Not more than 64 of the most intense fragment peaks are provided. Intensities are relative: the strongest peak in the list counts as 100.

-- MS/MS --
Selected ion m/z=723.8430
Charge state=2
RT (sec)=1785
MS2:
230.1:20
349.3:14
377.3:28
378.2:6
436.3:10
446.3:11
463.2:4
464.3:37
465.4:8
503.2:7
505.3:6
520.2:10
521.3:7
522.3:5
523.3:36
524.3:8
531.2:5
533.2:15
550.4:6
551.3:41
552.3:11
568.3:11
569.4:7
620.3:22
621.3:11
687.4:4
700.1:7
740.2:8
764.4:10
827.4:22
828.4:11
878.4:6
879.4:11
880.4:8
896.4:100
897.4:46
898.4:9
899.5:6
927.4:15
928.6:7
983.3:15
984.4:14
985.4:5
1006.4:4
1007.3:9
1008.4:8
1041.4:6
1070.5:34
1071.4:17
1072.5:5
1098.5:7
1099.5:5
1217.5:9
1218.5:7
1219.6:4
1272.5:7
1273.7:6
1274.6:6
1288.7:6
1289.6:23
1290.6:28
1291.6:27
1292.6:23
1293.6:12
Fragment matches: 463.2 -> y5, 520.2 -> y6, 740.2 -> y8, 827.4 -> y9, 896.4 -> y10, 983.3 -> y11, 1070.5 -> y12, 377.3 -> b1, 464.3 -> b2, 551.3 -> b3, 620.3 -> b4, 764.4 -> b6, 927.4 -> b7, 1041.4 -> b9, 1098.5 -> b10, 1272.5 -> b12, 503.2 -> y6-NH3, 878.4 -> y10-H2O, 879.4 -> y10-NH3, 446.3 -> b2-H2O, 533.2 -> b3-H2O, 436.3 -> a2, 523.3 -> a3, 349.3 -> a1 or y3, 378.2 -> b1 isotope, 465.4 -> b2 isotope, 552.3 -> b3 isotope, 621.3 -> b4 isotope, 828.4 -> y9 isotope, 880.4 -> y10-NH3 isotope, 897.4 -> y10 isotope, 1071.4 -> y12 isotope, 1099.5 -> b10 isotope, 1273.7 -> b12 isotope
Putative IDs:
* [TMT6plex]-FSSS[Dehydrated]SGYGGGSSR (confidence 80%)
* [TMT6plex]-FSSSS[Dehydrated]GYGGGSSR (confidence 5%)
The peaks do not settle the modification site.
From protein: Keratin, type I cytoskeletal 9 (KRT9, P35527); Species: Homo sapiens; Measured neutral mass: 1445.671 Da

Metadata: The analysed material came from Homo sapiens. Experimental condition: extract: KDM4C chromatin immunoprecipitation (RIME). Cleavage enzyme: trypsin. For these measurements the instrument was LTQ Orbitrap Velos and fragmentation was done by CID. Fragment masses are of low resolution, good to about 0.5 m/z.